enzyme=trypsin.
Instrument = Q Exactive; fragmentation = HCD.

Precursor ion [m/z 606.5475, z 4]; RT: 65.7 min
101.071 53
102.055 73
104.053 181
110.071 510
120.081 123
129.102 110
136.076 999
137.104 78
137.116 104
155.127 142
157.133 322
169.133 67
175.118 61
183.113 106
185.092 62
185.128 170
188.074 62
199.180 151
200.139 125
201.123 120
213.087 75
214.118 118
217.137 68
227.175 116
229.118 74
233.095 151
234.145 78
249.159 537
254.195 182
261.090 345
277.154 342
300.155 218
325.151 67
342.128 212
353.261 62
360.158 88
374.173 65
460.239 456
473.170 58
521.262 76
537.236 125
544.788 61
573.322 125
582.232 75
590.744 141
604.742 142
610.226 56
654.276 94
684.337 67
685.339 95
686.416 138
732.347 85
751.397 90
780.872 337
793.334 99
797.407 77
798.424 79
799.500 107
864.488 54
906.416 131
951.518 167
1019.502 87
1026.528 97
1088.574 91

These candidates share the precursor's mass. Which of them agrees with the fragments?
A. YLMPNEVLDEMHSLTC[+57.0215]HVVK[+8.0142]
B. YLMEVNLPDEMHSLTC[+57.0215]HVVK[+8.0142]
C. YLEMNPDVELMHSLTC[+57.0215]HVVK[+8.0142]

B, YLMEVNLPDEMHSLTC[+57.0215]HVVK[+8.0142].

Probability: 0.99
Peak identities: 136.076 immonium Y; 249.159 a2; 110.071 immonium H; 261.090 int(ME); 277.154 b2; 780.872 y13(2+); 342.128 int(PDE); 254.195 y2; 104.053 immonium M; 951.518 y8; 233.095 int(ME-CO); 155.127 y1; 537.236 b4; 201.123 int(SL); 214.118 int(VN); 183.113 int(SL-H2O); 137.116 y1-H2O; 1088.574 y9; 751.397 y6; 360.158 int(MEV); 732.347 y12(2+); 213.087 int(PD); 229.118 int(EV); 102.055 immonium E; 374.173 int(LME); 353.261 y3; 185.092 int(PD-CO); 544.788 y9(2+); 473.170 int(PDEM); 610.226 int(PDEMH); 864.488 y7